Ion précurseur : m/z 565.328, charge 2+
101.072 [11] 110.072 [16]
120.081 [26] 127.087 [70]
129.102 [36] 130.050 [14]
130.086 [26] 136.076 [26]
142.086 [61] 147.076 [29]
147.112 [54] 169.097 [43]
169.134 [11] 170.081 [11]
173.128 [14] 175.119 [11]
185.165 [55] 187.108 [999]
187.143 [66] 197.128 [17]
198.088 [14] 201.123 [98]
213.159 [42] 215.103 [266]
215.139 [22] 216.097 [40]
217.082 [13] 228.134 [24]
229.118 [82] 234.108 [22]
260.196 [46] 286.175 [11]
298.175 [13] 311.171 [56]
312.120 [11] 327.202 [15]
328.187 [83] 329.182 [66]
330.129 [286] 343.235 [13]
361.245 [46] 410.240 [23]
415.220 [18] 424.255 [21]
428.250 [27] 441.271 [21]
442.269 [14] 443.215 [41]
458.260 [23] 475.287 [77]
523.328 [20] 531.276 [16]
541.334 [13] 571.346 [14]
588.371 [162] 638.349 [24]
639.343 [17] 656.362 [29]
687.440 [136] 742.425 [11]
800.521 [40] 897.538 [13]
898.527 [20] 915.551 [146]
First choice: DVDLVLNTIK
Posterior probability: 0.99
Lower-ranked matches: none found
Modifications: none; Formula: C50H88N12O17; Theoretical neutral mass: 1128.6390 Da; Intensity explained: 85%; Bonds covered: 8 of 9; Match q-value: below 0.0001; Order taken from the database: D1-V2
Fragment assignments: 147.11 y1, 260.20 y2, 361.25 y3, 475.29 y4, 588.37 y5, 687.44 y6, 800.52 y7, 915.55 y8, 215.10 b2, 330.13 b3, 443.22 b4, 129.10 y1-18, 130.09 y1-17, 343.24 y3-18, 458.26 y4-17, 571.35 y5-17, 286.18 y5-17^2+, 897.54 y8-18, 898.53 y8-17, 312.12 b3-18, 187.11 a2, 415.22 a4, 185.17 internal-LV-28, 187.14 internal-TI-28, 197.13 internal-TI-18, 198.09 internal-NT-18, 201.12 internal-DL-28, 213.16 internal-LV, 215.14 internal-TI, 216.10 internal-NT, 228.13 internal-LN, 229.12 internal-DL, 311.17 internal-LNT-18, 327.20 internal-VLN, 328.19 internal-VDL, 329.18 internal-LNT, 428.25 internal-VLNT, 441.27 internal-DLVL, 442.27 internal-LNTI

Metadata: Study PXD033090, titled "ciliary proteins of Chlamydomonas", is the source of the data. Sample organism: Chlamydomonas reinhardtii. The sample: strain: 21gr (CC-1690, mt+); genotype: wild type; material: cilia. Proteins were digested with trypsin. Data were collected with HCD fragmentation on Q Exactive HF.